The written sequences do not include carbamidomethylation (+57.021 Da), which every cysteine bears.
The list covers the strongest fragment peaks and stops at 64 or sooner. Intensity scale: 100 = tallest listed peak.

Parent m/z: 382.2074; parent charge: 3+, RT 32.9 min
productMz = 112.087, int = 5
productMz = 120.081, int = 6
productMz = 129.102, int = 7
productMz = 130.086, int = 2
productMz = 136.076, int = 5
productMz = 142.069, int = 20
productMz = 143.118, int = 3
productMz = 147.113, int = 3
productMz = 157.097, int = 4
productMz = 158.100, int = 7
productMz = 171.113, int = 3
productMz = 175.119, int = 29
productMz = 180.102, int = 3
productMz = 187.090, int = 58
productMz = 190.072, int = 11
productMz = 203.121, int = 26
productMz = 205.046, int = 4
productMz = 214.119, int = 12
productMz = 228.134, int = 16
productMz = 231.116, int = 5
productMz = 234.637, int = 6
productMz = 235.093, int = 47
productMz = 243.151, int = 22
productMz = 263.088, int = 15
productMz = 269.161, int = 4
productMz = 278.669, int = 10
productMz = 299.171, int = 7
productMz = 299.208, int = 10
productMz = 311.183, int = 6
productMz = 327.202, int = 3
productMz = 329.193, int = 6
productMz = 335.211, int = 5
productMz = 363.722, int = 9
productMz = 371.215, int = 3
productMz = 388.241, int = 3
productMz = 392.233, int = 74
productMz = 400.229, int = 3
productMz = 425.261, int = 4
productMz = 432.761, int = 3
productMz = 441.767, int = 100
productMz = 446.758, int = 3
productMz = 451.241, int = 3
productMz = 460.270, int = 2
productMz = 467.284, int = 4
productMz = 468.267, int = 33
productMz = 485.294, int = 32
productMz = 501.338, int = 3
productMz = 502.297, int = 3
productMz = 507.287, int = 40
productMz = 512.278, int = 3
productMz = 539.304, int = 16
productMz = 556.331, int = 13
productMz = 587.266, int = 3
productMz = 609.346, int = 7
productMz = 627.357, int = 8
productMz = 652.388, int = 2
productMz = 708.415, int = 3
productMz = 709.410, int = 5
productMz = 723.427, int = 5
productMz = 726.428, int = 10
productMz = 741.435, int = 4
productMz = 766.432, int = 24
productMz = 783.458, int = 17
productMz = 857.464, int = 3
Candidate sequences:
* MMVGGLAPGRR	near certain, 99%
Elemental formula: C47H85N17O12S2 | Theoretical neutral mass: 1143.6005 Da | Precursor error: -0.1 ppm | Intensity explained: 74% | Backbone bonds with an ion: 9 of 10 | Order taken from the database: G9-R10
Peak annotations:
productMz = 112.087, int = 5, label = immonium R-NH3
productMz = 120.081, int = 6, label = unknown
productMz = 129.102, int = 7, label = internal-VG-CO
productMz = 130.086, int = 2, label = unknown
productMz = 136.076, int = 5, label = unknown
productMz = 142.069, int = 20, label = unknown
productMz = 143.118, int = 3, label = internal-GL-CO
productMz = 147.113, int = 3, label = unknown
productMz = 157.097, int = 4, label = internal-VG
productMz = 158.100, int = 7, label = unknown
productMz = 171.113, int = 3, label = internal-GL
productMz = 175.119, int = 29, label = y1
productMz = 180.102, int = 3, label = unknown
productMz = 187.090, int = 58, label = unknown
productMz = 190.072, int = 11, label = unknown
productMz = 203.121, int = 26, label = internal-MV-CO
productMz = 205.046, int = 4, label = unknown
productMz = 214.119, int = 12, label = internal-VGG
productMz = 228.134, int = 16, label = internal-GGL
productMz = 231.116, int = 5, label = internal-MV
productMz = 234.637, int = 6, label = y4-NH3++
productMz = 235.093, int = 47, label = a2
productMz = 243.151, int = 22, label = y4++
productMz = 263.088, int = 15, label = b2
productMz = 269.161, int = 4, label = unknown
productMz = 278.669, int = 10, label = y5++
productMz = 299.171, int = 7, label = internal-GGLA
productMz = 299.208, int = 10, label = unknown
productMz = 311.183, int = 6, label = internal-PGR
productMz = 327.202, int = 3, label = internal-VGGL
productMz = 329.193, int = 6, label = unknown
productMz = 335.211, int = 5, label = y6++
productMz = 363.722, int = 9, label = y7++
productMz = 371.215, int = 3, label = y3-NH3
productMz = 388.241, int = 3, label = y3
productMz = 392.233, int = 74, label = y8++
productMz = 400.229, int = 3, label = unknown
productMz = 425.261, int = 4, label = unknown
productMz = 432.761, int = 3, label = unknown
productMz = 441.767, int = 100, label = y9++
productMz = 446.758, int = 3, label = unknown
productMz = 451.241, int = 3, label = unknown
productMz = 460.270, int = 2, label = unknown
productMz = 467.284, int = 4, label = y4-H2O
productMz = 468.267, int = 33, label = y4-NH3
productMz = 485.294, int = 32, label = y4
productMz = 501.338, int = 3, label = unknown
productMz = 502.297, int = 3, label = unknown
productMz = 507.287, int = 40, label = y10++
productMz = 512.278, int = 3, label = unknown
productMz = 539.304, int = 16, label = y5-NH3
productMz = 556.331, int = 13, label = y5
productMz = 587.266, int = 3, label = unknown
productMz = 609.346, int = 7, label = unknown
productMz = 627.357, int = 8, label = unknown
productMz = 652.388, int = 2, label = y6-NH3
productMz = 708.415, int = 3, label = unknown
productMz = 709.410, int = 5, label = y7-NH3
productMz = 723.427, int = 5, label = unknown
productMz = 726.428, int = 10, label = unknown
productMz = 741.435, int = 4, label = unknown
productMz = 766.432, int = 24, label = y8-NH3
productMz = 783.458, int = 17, label = y8
productMz = 857.464, int = 3, label = unknown

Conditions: The analysed material came from Homo sapiens. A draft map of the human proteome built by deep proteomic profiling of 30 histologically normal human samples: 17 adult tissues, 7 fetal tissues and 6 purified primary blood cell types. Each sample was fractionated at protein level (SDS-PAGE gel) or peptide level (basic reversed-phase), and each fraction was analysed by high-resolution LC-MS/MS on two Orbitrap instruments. MS2 fragmentation method: HCD.